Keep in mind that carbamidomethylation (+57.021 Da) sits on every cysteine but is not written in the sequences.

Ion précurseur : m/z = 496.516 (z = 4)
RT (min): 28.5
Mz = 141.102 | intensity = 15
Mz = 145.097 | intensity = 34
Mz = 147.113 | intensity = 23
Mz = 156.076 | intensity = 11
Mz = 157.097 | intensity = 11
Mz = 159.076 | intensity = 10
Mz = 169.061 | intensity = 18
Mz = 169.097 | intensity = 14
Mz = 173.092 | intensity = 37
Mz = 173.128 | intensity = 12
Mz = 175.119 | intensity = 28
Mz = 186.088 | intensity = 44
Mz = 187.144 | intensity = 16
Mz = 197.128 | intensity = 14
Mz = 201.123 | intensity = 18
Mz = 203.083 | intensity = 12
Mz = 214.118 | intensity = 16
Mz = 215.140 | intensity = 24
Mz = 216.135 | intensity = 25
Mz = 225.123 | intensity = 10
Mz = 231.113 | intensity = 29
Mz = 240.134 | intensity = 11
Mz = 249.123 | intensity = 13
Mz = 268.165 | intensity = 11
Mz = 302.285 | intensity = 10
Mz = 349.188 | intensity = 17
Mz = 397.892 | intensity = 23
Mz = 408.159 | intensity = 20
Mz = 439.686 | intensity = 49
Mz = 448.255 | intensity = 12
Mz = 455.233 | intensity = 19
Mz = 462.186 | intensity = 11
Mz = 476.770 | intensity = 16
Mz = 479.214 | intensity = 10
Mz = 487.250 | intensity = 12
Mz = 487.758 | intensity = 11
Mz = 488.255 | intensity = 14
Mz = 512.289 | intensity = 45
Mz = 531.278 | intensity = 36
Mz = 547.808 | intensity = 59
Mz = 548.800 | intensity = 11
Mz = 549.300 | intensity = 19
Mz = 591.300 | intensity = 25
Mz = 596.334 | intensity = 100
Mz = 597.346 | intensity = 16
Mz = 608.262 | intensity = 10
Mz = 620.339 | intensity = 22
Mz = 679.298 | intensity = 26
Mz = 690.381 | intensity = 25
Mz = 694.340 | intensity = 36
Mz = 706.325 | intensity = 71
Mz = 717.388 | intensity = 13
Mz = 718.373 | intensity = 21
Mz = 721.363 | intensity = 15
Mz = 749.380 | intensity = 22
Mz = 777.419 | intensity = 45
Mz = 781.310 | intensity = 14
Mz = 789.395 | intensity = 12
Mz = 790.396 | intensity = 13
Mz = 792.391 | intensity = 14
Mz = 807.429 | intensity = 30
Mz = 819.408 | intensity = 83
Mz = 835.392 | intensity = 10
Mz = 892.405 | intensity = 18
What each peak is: y1 +R (175.119), y9(2+) (476.770), y10(2+) +A (512.289), y11(2+) +A (547.808), y12(2+) +P (596.334), y12(3+) (397.892), b2 +AS (159.076), b8 (792.391), y4-NH3(2+) (214.118), int APA (240.134)
Likeliest peptide: ASSKPSYAPAAASPRPPTAR - fairly high
PTMs: none
Calculated monoisotopic mass: 1982.0334 Da
Explained intensity: 22%
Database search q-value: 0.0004
Measured neutral mass: 1982.035 Da
Order not shown by the fragments: A1-S2, S3-A8, A12-A19

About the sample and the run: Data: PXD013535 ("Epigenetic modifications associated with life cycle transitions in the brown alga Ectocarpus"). The sample is from Ectocarpus siliculosus. Recorded for this sample: strain: Ec32; material: histones from isolated nuclei; extract: acid-extracted histones, SDS-PAGE gel band, protease digest. The proteins were cleaved with trypsin. Note that the data were acquired on Q Exactive HF-X with HCD fragmentation.